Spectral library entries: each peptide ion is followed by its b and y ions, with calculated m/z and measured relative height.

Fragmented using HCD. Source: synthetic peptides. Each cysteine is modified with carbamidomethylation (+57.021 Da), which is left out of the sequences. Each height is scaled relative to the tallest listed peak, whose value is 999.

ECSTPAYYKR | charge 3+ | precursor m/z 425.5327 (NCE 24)
175.119 : 23 [y1]
233.642 : 6 [y3++]
290.081 : 22 [b2]
303.214 : 13 [y2]
315.174 : 22 [y4++]
350.692 : 26 [y5++]
377.113 : 1 [b3]
399.219 : 999 [y6++]
449.743 : 164 [y7++]
466.277 : 50 [y3]
478.160 : 6 [b4]
493.259 : 243 [y8++]
573.274 : 30 [y9++]
575.213 : 1 [b5]
629.341 : 83 [y4]
646.250 : 3 [b6]
700.378 : 55 [y5]
797.430 : 137 [y6]
898.478 : 3 [y7]
985.510 : 1 [y8]

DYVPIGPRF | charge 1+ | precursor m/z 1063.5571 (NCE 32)
279.098 : 142 [b2]
378.166 : 124 [b3]
475.219 : 85 [b4]
476.262 : 89 [y4]
686.398 : 156 [y6]
898.478 : 90 [b8]
948.530 : 999 [y8]

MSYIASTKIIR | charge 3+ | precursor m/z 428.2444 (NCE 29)
175.119 : 128 [y1]
219.080 : 84 [b2]
265.195 : 12 [y4++]
288.203 : 78 [y2]
315.719 : 13 [y5++]
359.235 : 99 [y6++]
394.753 : 350 [y7++]
401.287 : 203 [y3]
451.295 : 345 [y8++]
529.382 : 120 [y4]
532.827 : 176 [y9++]
576.343 : 269 [y10++]
630.430 : 142 [y5]
717.462 : 457 [y6]
788.499 : 999 [y7]
901.583 : 308 [y8]

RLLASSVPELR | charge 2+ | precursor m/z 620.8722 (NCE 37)
175.119 : 572 [y1]
271.176 : 171 [b5++]
288.203 : 999 [y2]
383.277 : 17 [b3]
514.298 : 120 [y4]
541.346 : 11 [b5]
613.367 : 20 [y5]
628.378 : 194 [b6]
727.446 : 349 [b7]
787.431 : 132 [y7]
858.468 : 194 [y8]
953.541 : 615 [b9]
971.552 : 229 [y9]
1066.625 : 74 [b10]
1084.636 : 209 [y10]